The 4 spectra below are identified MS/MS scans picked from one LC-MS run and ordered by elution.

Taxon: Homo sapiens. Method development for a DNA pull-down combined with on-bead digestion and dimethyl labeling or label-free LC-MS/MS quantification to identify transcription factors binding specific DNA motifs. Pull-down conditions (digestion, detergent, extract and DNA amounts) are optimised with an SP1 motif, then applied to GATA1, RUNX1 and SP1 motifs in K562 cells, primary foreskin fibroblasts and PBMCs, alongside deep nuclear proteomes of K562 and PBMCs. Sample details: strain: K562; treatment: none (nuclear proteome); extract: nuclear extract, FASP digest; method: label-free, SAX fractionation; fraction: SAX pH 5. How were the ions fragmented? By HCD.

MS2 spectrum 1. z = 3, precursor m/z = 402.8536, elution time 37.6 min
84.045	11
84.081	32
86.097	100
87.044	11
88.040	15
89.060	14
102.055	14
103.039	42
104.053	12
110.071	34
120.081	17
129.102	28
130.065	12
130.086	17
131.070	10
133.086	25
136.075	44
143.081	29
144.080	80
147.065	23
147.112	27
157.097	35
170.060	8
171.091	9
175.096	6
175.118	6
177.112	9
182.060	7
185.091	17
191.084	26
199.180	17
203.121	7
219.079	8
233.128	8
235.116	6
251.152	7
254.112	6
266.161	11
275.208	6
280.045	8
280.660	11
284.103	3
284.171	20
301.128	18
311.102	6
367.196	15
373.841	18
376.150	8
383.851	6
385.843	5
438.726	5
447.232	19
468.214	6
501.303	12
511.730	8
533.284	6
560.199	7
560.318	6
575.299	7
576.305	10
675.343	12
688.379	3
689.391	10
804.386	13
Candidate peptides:
* SPSMEDLYHK | 99%
Modified residues: none
Intensity explained: 50%
Fragment assignments:
- 147.112: y1
- 284.171: y2
- 447.232: y3
- 560.318: y4
- 280.660: y4^2
- 675.343: y5
- 804.386: y6
- 468.214: y7^2
- 511.730: y8^2
- 373.841: y9^3
- 185.091: b2
- 129.102: y1-H2O
- 130.086: y1-NH3
- 266.161: y2-H2O
- 254.112: b3-H2O
- 157.097: a2
- 560.199: int. PSMED
- 84.045: E-H2O immonium
- 84.081: K-NH3 immonium
- 86.097: L/I immonium
- 88.040: D immonium
- 102.055: E immonium
- 104.053: M immonium
- 110.071: H immonium
- 136.075: Y immonium

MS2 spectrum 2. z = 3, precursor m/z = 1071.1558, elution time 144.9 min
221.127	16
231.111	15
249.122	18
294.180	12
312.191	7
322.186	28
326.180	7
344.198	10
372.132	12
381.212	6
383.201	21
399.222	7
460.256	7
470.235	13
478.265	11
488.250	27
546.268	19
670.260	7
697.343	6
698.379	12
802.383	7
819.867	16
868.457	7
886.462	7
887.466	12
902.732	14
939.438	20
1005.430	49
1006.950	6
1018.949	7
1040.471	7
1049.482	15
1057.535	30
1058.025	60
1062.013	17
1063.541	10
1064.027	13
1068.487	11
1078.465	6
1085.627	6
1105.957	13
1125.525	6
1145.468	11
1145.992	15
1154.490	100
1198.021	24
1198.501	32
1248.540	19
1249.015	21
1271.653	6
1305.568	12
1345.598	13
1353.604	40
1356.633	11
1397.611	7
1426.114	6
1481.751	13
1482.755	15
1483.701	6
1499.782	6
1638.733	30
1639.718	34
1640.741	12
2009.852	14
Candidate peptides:
* FTLGSPLTSPGGSPGGC[+57.0215]PGEETWHQQYGLGH | 90%
Modified residues: carbamidomethylation on C17
Intensity explained: 53%
Fragment assignments:
- 326.180: y3
- 383.201: y4
- 546.268: y5
- 802.383: y7
- 939.438: y8
- 1125.525: y9
- 1638.733: y14
- 819.867: y14^2
- 2009.852: y18
- 1005.430: y18^2
- 1105.957: y21^2
- 1154.490: y22^2
- 1198.021: y23^2
- 1248.540: y24^2
- 1353.604: y26^2
- 249.122: b2
- 1145.468: y22-H2O^2
- 1145.992: y22-NH3^2
- 231.111: b2-H2O
- 344.198: b3-H2O
- 488.250: b5-H2O
- 698.379: b7-H2O
- 886.462: b9-H2O
- 221.127: a2
- 294.180: int. PLT-H2O
- 312.191: int. PLT
- 372.132: int. PGGC[+57.0215]
- 399.222: int. SPLT

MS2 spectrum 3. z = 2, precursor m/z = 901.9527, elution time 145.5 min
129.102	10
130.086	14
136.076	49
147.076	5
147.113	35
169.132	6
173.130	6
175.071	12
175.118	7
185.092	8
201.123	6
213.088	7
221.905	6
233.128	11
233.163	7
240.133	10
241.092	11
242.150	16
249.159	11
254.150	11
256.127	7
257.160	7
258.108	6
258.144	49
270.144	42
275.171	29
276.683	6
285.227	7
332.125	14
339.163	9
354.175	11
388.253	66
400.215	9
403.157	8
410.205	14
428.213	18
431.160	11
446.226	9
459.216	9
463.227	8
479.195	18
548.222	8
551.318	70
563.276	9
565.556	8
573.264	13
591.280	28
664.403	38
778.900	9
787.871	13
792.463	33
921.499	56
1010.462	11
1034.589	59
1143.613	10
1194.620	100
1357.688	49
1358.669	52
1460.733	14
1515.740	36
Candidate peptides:
* SSLGTYC[+57.0215]LEQLYLQK | 99%
Modified residues: carbamidomethylation on C7
Intensity explained: 70%
Fragment assignments:
- 147.113: y1
- 275.171: y2
- 388.253: y3
- 551.318: y4
- 664.403: y5
- 792.463: y6
- 921.499: y7
- 1034.589: y8
- 1194.620: y9
- 1357.688: y10
- 1515.740: y12
- 175.071: b2
- 446.226: b5
- 129.102: y1-H2O
- 130.086: y1-NH3
- 257.160: y2-H2O
- 258.144: y2-NH3
- 270.144: b3-H2O
- 428.213: b5-H2O
- 591.280: b6-H2O
- 147.076: a2
- 173.130: int. SL-CO
- 201.123: int. SL
- 242.150: int. QL
- 258.108: int. EQ
- 136.076: Y immonium

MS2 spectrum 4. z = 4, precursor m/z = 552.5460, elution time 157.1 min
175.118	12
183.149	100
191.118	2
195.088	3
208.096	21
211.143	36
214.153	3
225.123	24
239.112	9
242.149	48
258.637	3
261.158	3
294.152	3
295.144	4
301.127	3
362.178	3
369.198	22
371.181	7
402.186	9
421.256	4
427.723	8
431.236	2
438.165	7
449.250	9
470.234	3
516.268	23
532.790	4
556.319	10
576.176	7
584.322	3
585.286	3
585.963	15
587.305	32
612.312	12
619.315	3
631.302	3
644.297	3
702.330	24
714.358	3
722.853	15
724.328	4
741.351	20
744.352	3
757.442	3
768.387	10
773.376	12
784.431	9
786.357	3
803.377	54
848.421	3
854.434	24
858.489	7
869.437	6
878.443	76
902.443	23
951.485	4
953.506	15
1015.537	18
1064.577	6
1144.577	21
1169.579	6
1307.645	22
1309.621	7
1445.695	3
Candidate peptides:
* LQPLPLTHYELVTDAFGHR | 99%
Modified residues: none
Intensity explained: 76%
Fragment assignments:
- 175.118: y1
- 369.198: y3
- 516.268: y4
- 258.637: y4^2
- 587.305: y5
- 294.152: y5^2
- 702.330: y6
- 803.377: y7
- 402.186: y7^2
- 902.443: y8
- 1015.537: y9
- 1144.577: y10
- 1307.645: y11
- 722.853: y12^2
- 773.376: y13^2
- 878.443: y15^2
- 585.963: y15^3
- 242.149: b2
- 786.357: y7-NH3
- 869.437: y15-H2O^2
- 225.123: b2-NH3
- 214.153: a2
- 183.149: int. PL-CO
- 195.088: int. GH
- 211.143: int. PL
- 239.112: int. TH
- 301.127: int. HY
- 449.250: int. PLTH
- 612.312: int. PLTHY
- 741.351: int. PLTHYE